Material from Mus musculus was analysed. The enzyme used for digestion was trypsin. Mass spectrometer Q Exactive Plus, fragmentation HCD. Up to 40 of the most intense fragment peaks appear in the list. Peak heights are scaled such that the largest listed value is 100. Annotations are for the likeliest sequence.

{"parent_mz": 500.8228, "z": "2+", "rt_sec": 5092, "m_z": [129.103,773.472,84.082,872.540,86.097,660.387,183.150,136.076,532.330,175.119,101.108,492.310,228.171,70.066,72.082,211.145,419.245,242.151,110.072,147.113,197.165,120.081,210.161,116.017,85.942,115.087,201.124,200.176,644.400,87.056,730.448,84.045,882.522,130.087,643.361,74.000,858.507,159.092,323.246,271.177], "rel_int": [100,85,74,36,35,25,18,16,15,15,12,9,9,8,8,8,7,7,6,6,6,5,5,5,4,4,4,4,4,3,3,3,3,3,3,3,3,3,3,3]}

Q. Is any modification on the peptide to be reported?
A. No modifications to list.

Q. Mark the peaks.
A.
175.12: y(1)
419.25: y(3)
532.33: y(4)
660.39: y(5)
773.47: y(6)
872.54: y(7)
228.17: b(2)
271.18: y(2)-NH3
643.36: y(5)-NH3
210.16: b(2)-H2O
211.15: b(2)-NH3
323.25: b(3)-H2O
101.11: a(1)
200.18: a(2)
492.31: p-NH3^2+
242.15: int LQ
72.08: imm V
84.05: imm Q-NH3
84.08: imm K-NH3
86.10: imm L/I

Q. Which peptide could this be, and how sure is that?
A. KVLQLMLR
Match confidence: high, 99%

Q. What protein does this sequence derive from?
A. DNA replication licensing factor MCM5 (Mcm5, P49718), residues 710 to 717.

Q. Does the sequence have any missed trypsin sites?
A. 1, namely after K1.

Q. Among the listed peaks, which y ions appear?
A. y1, y3, y4, y5, y6 and y7.

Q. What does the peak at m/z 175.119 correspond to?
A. Assignment for m/z 175.119: y(1), i.e. the last residue (R), charge 1+.